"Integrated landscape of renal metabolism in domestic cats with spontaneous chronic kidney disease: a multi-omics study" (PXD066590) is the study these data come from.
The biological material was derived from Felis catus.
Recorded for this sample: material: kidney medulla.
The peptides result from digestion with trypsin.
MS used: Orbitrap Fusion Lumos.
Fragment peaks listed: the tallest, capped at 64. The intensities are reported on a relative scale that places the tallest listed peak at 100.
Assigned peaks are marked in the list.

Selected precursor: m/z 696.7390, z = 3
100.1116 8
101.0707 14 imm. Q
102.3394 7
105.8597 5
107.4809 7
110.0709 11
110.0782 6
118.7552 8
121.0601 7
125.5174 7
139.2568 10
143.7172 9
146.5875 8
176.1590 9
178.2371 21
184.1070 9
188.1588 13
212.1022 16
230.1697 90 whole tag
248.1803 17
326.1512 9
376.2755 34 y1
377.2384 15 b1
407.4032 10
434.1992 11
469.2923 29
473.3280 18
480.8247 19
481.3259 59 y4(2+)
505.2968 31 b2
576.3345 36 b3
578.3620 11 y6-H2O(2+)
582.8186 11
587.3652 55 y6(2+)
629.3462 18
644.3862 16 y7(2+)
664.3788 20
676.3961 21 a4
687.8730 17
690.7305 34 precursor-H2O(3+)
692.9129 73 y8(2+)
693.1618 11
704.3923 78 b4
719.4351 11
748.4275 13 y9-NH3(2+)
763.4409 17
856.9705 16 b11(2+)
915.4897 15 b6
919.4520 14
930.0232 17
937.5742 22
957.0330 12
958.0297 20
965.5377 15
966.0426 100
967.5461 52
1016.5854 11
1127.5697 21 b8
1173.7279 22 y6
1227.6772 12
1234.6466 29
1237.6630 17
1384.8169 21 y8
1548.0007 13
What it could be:
1. [+229.1629]-FQAQPNPDEVK[+229.1629]K[+229.1629] - 99%
Molecular formula: C86[13C]12H157N20[15N]3O26
Monoisotopic mass: 2087.1984 Da
Precursor error: -1.5 ppm
Matched intensity: 49%
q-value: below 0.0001
Species: Felis catus
Stretches of unproven order: P7-D8, E9-K11